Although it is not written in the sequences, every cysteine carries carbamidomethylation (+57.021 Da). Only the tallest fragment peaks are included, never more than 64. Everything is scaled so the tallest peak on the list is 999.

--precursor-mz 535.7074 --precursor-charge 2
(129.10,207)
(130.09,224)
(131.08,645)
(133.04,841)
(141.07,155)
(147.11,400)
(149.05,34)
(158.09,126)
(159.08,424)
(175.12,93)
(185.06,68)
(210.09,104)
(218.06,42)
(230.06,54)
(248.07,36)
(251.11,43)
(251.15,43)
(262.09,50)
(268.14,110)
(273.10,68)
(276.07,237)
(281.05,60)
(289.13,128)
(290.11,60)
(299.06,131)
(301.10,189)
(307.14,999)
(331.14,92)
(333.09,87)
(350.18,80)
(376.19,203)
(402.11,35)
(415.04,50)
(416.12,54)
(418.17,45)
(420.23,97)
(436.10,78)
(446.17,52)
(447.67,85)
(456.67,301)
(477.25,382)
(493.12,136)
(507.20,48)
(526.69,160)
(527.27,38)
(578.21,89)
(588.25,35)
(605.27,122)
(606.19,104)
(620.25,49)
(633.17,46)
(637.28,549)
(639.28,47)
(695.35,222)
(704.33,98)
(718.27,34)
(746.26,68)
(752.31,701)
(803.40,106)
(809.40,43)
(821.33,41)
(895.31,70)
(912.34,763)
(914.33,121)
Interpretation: GTCDCGICK 99%
Mods: only the fixed ones
Formula: C39H67N13O16S3
Monoisotopic mass: 1069.3991 Da
Precursor error: +1.1 ppm
Matched intensity: 76%
Cleavages seen: 8 of 8
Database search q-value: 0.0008
Protein: Integrin beta (LOC127368572, A0A8P4KS23)
Residues: 629-637
Taxon: Dicentrarchus labrax
Precursor neutral mass: 1069.400 Da
Order not shown by the fragments: none
Annotated peaks: y1-H2O (129.10), y1-NH3 (130.09), a2 (131.08), immonium C(cam) (133.04), b2-H2O (141.07), y1 (147.11), b2 (159.08), int. CG (218.06), int. CD-CO (248.07), int. TC (262.09), int. CD (276.07), y2-H2O (289.13), y2-NH3 (290.11), b3-H2O (301.10), y2 (307.14), int. CGI (331.14), int. DCG (333.09), b4-H2O (416.12), y3 (420.23), int. CDC (436.10), int. DCGI (446.17), y7-H2O++ (447.67), y7++ (456.67), y4 (477.25), int. CDCG (493.12), y8++ (507.20), y5-NH3 (620.25), b6-H2O (633.17), y5 (637.28), b7-H2O (746.26), y6 (752.31), y7-NH3 (895.31), y7 (912.34)

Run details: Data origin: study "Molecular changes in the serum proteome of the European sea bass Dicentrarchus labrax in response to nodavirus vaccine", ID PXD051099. Source species: Dicentrarchus labrax. Conditions of this sample: material: blood serum. The protein sample was treated with trypsin for digestion. The instrument in this experiment was Orbitrap Exploris 480.